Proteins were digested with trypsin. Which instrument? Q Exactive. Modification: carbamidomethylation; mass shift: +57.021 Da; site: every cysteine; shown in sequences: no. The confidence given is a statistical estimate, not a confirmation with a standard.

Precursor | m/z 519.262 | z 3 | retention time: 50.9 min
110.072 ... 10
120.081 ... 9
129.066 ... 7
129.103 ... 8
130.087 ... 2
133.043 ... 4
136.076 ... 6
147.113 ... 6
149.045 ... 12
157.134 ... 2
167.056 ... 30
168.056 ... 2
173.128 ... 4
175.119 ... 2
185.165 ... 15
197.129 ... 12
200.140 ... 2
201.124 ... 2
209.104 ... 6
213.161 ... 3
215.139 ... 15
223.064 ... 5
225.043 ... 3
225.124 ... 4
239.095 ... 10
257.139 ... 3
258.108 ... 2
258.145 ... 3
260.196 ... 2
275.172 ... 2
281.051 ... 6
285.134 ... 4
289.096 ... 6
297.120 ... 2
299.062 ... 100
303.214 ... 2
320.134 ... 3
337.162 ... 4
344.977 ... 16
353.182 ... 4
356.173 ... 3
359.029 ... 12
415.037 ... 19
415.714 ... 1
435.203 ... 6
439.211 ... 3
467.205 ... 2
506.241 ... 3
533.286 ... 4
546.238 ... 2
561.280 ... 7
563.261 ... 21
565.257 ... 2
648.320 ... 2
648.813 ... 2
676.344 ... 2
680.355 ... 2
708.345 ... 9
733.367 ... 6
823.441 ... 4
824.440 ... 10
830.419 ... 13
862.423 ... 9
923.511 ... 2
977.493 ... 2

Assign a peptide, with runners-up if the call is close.
1. EIQAHFPGLGACQK: 99%

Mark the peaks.
110.07	immonium H
120.08	immonium F
129.10	y1-18
130.09	y1-17
133.04	immonium C(cam)
147.11	y1
215.14	a2
225.12	b2-18
258.15	y2-17
275.17	y2
289.10	internal GAC
337.16	internal QAH
353.18	b3-18
356.17	internal AHF
415.71	y8^2
435.20	y3
439.21	internal HFPG
506.24	y4
546.24	y5-17
563.26	y5
648.81	y12-17^2
676.34	y6
708.35	b6-18
733.37	y7
830.42	y8
862.42	b8-18
977.49	y9

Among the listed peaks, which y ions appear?
y1, y2, y3, y4, y5, y6, y7, y8 and y9.

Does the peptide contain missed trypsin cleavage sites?
None present.

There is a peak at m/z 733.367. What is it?
The m/z 733.367 peak is y7, meaning the last 7 residues (GLGACQK), charge 1+.